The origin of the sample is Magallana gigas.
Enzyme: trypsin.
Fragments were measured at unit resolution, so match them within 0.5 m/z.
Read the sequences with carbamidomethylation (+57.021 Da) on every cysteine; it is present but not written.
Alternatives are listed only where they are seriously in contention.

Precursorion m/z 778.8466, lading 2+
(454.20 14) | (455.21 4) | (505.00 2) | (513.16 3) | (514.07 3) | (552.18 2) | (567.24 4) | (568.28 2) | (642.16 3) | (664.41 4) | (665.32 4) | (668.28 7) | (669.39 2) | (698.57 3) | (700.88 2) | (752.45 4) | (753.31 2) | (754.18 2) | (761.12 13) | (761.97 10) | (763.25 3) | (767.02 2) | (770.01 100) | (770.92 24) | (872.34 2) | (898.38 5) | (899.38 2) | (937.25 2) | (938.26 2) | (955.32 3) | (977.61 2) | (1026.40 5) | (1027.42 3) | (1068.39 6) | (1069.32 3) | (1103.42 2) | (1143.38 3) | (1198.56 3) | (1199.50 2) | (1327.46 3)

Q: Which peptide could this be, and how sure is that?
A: QTEGDQETTICFK (prob. 0.99)

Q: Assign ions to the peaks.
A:
y3	454.20
y4	567.24
y5	668.28
y7	898.38
y8	1026.40
y10	1198.56
y11	1327.46
y11 2+	664.41
b10	1103.42
b5-H2O	513.16
b5-NH3	514.07
b6-NH3	642.16
b8-NH3	872.34
parent-H2O 2+	770.01
y3 13C	455.21
y4 13C	568.28
y5 13C	669.39
y7 13C	899.38
y8 13C	1027.42
y10 13C	1199.50

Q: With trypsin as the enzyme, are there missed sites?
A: Zero missed sites.